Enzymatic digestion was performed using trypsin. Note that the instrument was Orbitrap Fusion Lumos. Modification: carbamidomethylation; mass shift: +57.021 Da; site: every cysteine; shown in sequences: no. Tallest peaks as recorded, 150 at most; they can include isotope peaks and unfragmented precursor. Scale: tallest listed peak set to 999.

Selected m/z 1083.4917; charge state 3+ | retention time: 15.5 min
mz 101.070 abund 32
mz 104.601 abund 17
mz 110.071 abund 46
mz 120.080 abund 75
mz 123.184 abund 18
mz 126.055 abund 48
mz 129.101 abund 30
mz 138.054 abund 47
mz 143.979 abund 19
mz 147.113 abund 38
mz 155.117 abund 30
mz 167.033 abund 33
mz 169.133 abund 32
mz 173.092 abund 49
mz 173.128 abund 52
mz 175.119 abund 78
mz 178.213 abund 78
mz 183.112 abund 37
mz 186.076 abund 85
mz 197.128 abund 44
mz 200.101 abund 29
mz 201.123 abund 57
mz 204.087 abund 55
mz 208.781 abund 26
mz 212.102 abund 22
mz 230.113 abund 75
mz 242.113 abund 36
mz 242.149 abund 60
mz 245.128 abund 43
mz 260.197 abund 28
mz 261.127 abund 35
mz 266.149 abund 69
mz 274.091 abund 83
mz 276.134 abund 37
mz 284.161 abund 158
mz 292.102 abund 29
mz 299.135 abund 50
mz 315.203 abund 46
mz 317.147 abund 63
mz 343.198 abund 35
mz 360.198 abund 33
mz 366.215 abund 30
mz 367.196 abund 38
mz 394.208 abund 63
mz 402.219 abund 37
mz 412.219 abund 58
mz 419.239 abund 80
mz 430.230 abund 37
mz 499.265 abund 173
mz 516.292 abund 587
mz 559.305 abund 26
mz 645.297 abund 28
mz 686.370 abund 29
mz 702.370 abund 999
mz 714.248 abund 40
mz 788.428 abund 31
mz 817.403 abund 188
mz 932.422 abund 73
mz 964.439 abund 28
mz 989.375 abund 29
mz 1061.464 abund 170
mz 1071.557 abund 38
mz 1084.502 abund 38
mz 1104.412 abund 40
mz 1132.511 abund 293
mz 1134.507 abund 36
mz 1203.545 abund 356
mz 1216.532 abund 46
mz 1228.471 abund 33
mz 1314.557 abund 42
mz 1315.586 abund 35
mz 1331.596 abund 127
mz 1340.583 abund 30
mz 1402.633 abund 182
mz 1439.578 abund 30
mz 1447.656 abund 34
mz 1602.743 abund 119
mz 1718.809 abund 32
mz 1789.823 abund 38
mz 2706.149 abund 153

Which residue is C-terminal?
Arginine, i.e. R.

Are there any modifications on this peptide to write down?
No, nothing to report.

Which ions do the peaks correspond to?
702.370 y5, 516.292 y4, 1203.545 y10, 1132.511 y9, 817.403 y6, 1402.633 y12, 499.265 y4-17, 1061.464 y8, 284.161 b3-18, 2706.149 y23, 1331.596 y11, 1602.743 y14, 419.239 y3, 175.119 y1, 230.113 int QT, 120.080 F immonium, 932.422 y7, 317.147 int STAG, 242.149 int AGL, 412.219 b5-18, 201.123 b2, 173.128 a2, 173.092 int TA, 1216.532 b23^2, 110.071 H immonium, 245.128 int PF, 183.112 b2-18, 430.230 b5, 276.134 int FQ, 343.198 int TAGL, 101.070 Q immonium, 200.101 int AQ, 212.102 int QT-18

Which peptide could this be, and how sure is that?
1) LSTAGLFQTDCEHADSLAQAAEDDWPPFR - secure

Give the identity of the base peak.
Ion: y5. m/z: 702.370. Corresponds to the last 5 residues (WPPFR), charge 1+.